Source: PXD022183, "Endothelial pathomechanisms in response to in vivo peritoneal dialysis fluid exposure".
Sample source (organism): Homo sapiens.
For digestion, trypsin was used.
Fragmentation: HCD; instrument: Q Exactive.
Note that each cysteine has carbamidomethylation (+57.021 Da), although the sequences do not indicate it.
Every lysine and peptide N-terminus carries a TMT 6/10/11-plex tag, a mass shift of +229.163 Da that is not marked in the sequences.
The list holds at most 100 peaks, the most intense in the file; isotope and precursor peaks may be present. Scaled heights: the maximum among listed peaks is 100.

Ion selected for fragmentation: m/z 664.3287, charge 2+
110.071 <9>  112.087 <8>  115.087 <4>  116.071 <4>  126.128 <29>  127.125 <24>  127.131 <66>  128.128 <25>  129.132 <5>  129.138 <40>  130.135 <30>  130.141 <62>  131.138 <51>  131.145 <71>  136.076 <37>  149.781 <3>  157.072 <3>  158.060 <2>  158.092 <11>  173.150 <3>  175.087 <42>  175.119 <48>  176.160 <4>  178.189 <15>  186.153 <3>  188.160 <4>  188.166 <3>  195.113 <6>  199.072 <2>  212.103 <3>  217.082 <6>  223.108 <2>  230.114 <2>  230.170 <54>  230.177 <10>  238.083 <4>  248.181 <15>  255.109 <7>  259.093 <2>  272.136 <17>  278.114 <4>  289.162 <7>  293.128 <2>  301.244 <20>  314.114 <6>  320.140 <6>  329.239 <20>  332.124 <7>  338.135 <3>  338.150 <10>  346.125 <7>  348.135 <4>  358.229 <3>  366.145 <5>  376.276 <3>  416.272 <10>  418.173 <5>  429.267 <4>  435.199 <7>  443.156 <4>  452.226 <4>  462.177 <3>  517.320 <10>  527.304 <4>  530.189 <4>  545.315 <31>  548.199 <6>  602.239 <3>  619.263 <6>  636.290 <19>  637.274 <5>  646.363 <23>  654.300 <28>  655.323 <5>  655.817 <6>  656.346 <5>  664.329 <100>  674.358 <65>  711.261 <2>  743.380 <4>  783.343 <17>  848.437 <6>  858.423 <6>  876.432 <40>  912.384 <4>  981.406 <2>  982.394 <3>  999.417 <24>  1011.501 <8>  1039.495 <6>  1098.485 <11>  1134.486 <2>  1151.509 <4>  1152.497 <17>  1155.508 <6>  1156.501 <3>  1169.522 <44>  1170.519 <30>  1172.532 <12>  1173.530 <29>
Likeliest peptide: VSEEW(+15.99)YNR - strong, 90%
Mods: oxidation on W5
Elemental formula: C56[13C]4H87N14[15N]O19
Explained intensity: 75%
Backbone bonds with an ion: 7 of 7
Protein: Collagen alpha-1(XIV) chain (COL14A1, Q05707)
Residues: 837-844
Species: Homo sapiens
Observed mass: 1326.643 Da
Peaks accounted for:
m/z 664.33: prec++
m/z 131.15: reporter ion
m/z 127.13: reporter ion
m/z 674.36: b_4
m/z 130.14: reporter ion
m/z 230.17: intact tag
m/z 131.14: reporter ion
m/z 175.12: y_1
m/z 876.43: b_5
m/z 129.14: reporter ion
m/z 136.08: imm(Y)
m/z 545.32: b_3
m/z 130.14: reporter ion
m/z 126.13: reporter ion
m/z 654.30: y_4
m/z 128.13: reporter ion
m/z 127.13: reporter ion
m/z 999.42: y_7
m/z 646.36: a_4
m/z 329.24: b_1
m/z 301.24: a_1
m/z 636.29: y_4-H2O
m/z 272.14: y_2-NH3
m/z 783.34: y_5
m/z 158.09: y_1-NH3
m/z 338.15: internal W(+15.99)Y-CO
m/z 517.32: a_3
m/z 416.27: b_2
m/z 1011.50: a_6
m/z 112.09: imm(R-NH3)
m/z 332.12: internal EW(+15.99)
m/z 346.13: internal SEE
m/z 435.20: y_3-NH3
m/z 289.16: y_2
m/z 1039.50: b_6
m/z 548.20: internal SEEW(+15.99)
m/z 314.11: internal EW(+15.99)-H2O
m/z 848.44: a_5
m/z 217.08: internal SE
m/z 655.82: prec-NH3++
m/z 858.42: b_5-H2O
m/z 655.32: prec-H2O++
m/z 366.15: internal W(+15.99)Y
m/z 637.27: y_4-NH3
m/z 656.35: b_4-H2O
m/z 129.13: reporter ion
m/z 278.11: internal YN
m/z 452.23: y_3
m/z 527.30: b_3-H2O
m/z 912.38: y_6
m/z 982.39: y_7-NH3
m/z 199.07: internal SE-H2O
m/z 981.41: y_7-H2O
m/z 259.09: internal EE